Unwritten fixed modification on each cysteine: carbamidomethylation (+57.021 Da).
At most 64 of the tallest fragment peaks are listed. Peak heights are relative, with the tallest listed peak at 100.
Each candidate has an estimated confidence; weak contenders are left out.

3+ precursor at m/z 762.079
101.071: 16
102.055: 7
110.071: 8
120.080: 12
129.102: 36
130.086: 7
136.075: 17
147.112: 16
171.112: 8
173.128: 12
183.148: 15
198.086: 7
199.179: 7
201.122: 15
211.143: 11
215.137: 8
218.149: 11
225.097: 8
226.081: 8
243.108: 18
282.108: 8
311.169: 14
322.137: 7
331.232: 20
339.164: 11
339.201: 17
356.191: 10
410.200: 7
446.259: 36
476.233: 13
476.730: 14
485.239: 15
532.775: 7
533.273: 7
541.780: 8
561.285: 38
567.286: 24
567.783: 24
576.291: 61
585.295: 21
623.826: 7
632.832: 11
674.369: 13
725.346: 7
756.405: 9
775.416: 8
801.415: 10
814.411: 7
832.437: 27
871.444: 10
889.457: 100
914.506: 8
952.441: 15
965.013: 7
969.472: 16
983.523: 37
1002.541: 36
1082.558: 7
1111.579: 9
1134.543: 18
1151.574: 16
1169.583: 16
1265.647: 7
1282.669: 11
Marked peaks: y1 +K = 147.112, y2 +A = 218.149, y3 +L = 331.232, y4 +D = 446.259, y5 +N[+0.9840] = 561.285, y6 +L = 674.369, y7 +T = 775.416, y8 +G = 832.437, y9 +G = 889.457, y10 +L = 1002.541, y18^2+ = 965.013, b2 +QN = 243.108, b3 +I = 356.191, b8 = 969.472, b8^2+ = 485.239, b9 +I = 1082.558, b9^2+ = 541.780, b10 +S = 1169.583, b10^2+ = 585.295, b11 +I = 1282.669, y1-H2O = 129.102, y1-NH3 = 130.086, y2-NH3 = 201.122, y9-H2O = 871.444, b2-H2O = 225.097, b2-NH3 = 226.081, b3-NH3 = 339.164, b4-NH3 = 410.200, b8-NH3 = 952.441, b8-H2O^2+ = 476.233, b8-NH3^2+ = 476.730, b9-H2O^2+ = 532.775, b10-H2O = 1151.574, b10-H2O^2+ = 576.291, b11-NH3 = 1265.647, b11-H2O^2+ = 632.832, a1 = 101.071, int(LG) = 171.112, int(TL) = 215.137, immonium E = 102.055, b9-H2O^2+ isotope = 533.273
Putative peptide: QNIAQREEISILGGTLN[+0.9840]DLAK
Certainty: 99%
Mods: deamidation on N17
Molecular formula: C97H166N28O35
Share of listed intensity explained: 71%
Cleavages seen: 15 of 20
Protein: Testis-specific gene 10 protein (TSGA10, Q9BZW7)
Location: 248-268
Taxon: Homo sapiens
Measured neutral mass: 2283.215 Da
Residues whose order the peaks leave open: Q1-N2, A4-E8

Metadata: The material is from Homo sapiens. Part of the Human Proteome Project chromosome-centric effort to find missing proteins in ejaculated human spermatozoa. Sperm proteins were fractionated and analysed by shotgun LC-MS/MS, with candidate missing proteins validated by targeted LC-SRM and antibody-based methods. Conditions of this sample: material: ejaculated spermatozoa. The enzyme used for digestion was trypsin. Frag. method: HCD.